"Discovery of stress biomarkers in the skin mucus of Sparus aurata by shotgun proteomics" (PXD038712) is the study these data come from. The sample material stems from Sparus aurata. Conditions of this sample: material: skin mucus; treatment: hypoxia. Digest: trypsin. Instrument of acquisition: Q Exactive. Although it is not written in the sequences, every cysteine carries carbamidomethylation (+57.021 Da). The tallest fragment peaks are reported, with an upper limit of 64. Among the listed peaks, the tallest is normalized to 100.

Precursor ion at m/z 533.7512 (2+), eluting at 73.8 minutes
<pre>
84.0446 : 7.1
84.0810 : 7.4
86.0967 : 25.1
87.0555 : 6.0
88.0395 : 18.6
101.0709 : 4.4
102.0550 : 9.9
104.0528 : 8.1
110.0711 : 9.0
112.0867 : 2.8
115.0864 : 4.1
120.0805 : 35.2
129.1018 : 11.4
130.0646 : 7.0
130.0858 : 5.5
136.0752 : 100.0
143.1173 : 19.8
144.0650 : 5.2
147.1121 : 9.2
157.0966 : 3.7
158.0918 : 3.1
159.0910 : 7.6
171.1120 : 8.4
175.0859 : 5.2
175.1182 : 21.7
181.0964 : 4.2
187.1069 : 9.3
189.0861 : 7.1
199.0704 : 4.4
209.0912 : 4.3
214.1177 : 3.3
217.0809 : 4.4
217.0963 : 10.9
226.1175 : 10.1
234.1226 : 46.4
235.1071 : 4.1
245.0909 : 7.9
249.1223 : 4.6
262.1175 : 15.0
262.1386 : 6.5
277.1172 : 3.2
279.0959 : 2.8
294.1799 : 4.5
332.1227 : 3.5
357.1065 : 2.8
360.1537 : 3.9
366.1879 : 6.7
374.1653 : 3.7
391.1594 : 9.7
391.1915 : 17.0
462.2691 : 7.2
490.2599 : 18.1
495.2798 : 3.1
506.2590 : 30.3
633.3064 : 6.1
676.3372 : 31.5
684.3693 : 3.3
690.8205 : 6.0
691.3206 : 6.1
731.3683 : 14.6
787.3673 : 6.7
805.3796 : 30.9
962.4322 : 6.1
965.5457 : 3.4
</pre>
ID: NFEWVSER
Confidence in the match: near certain
Alternative assignments: none in contention
Modified residues: none; Chemical formula: C48H67N13O15; Bond coverage: 5 of 7; Source protein: PurE domain-containing protein (PAICS, A0A671TYT7); Protein's organism: Sparus aurata; Measured neutral mass: 1065.488 Da; Order not fixed by the main ion series: N1-F2, S6-E7
Interpreted peaks: 175.1182 y1, 391.1915 y3, 490.2599 y4, 676.3372 y5, 805.3796 y6, 262.1175 b2, 391.1594 b3, 158.0918 y1-NH3, 374.1653 y3-NH3, 787.3673 y6-H2O, 245.0909 b2-NH3, 87.0555 a1, 234.1226 a2, 84.0446 E-H2O immonium, 102.0550 E immonium, 112.0867 R-NH3 immonium, 120.0805 F immonium, 159.0910 W immonium